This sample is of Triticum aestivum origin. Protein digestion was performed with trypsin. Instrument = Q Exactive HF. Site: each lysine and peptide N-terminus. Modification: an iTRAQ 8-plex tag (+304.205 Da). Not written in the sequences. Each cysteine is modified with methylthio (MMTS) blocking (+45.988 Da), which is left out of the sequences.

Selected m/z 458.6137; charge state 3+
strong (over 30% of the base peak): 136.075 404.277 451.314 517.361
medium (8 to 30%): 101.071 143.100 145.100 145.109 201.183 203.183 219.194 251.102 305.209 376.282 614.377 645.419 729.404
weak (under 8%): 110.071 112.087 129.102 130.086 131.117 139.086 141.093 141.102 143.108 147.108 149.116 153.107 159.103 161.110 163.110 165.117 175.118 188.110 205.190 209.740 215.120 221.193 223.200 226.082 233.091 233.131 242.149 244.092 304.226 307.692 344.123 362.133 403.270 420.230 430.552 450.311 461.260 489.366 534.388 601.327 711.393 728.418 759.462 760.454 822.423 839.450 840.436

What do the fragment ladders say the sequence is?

The precursor ion at m/z 458.6137 carries charge 3+, so its neutral mass is 1372.819 Da.

y ions: C-terminus first, starting mass water plus a proton (19.018):
y1 451.314: +432.296 = K(+304.21)
y2 614.377: +163.063 = Y
y3 729.404: +115.027 = D
The gap from the last y ion to the whole peptide (MH+) is 644.42, which corresponds to residues not identified by this step

From the N-terminus, the b series, with one proton (1.007) as its origin:
b1 404.277: +403.270 = V with the terminal +304.21
b2 517.361: +113.084 = L/I
b? 645.419: +128.058 = a mass that would fit Q, or A + G
Last b ion to MH+ minus water: 710.40 = residues not identified by this step

Result: VL{128.058}DYK, incomplete where a mass is shown. L = Leu or Ile.

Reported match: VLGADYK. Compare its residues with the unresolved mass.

Gap 128.058 -> GA (128.059)
The whole peptide comes to 1372.818 Da, against 1372.819 measured.

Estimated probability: 90%
Assigned peaks:
| m/z | ion |
|---|---|
| 136.075 | immonium Y |
| 242.149 | LGA internal |
| 244.092 | GAD internal |
| 305.209 | whole tag |
| 307.692 | y2++ |
| 376.282 | a1 |
| 404.277 | b1 |
| 420.230 | y5-H2O++ |
| 451.314 | y1 |
| 489.366 | a2 |
| 517.361 | b2 |
| 614.377 | y2 |
| 645.419 | b4 |
| 711.393 | y3-H2O |
| 729.404 | y3 |
| 839.450 | y5-H2O |
| 840.436 | y5-NH3 |